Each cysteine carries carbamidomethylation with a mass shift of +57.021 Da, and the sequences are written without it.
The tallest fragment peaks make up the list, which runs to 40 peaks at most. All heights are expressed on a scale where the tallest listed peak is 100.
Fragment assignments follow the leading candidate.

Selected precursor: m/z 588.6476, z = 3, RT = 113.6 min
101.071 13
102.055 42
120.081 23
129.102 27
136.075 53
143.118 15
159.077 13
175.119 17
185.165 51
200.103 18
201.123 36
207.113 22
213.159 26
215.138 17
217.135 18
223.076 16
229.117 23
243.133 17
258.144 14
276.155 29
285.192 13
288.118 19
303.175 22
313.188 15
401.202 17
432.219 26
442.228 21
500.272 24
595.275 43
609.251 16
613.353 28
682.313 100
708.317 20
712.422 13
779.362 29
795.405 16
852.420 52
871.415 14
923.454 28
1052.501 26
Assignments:
175.119 → y1
303.175 → y3
432.219 → y4
682.313 → y6
795.405 → y7
852.420 → y8
923.454 → y9
1052.501 → y10
213.159 → b2
500.272 → b5
613.353 → b6
712.422 → b7
185.165 → a2
201.123 → int. VT
229.117 → int. VE
258.144 → int. GLS
288.118 → int. TDA
401.202 → int. TDAL
102.055 → E immonium
136.075 → Y immonium
Best match: LVTDALVEAGLSYEGAR
Confidence in the match: high
Not ruled out: nothing close
Chemical formula: C77H126N20O27 | Calculated mass: 1762.9101 Da | Error: +6.1 ppm | Intensity explained: 61% | Cleavages seen: 11 of 16 | Precursor neutral mass: 1762.921 Da

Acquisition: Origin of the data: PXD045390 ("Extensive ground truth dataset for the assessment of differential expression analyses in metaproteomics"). The proteins underwent trypsin digestion. Spectra were acquired by HCD fragmentation; the instrument was Orbitrap Exploris 480.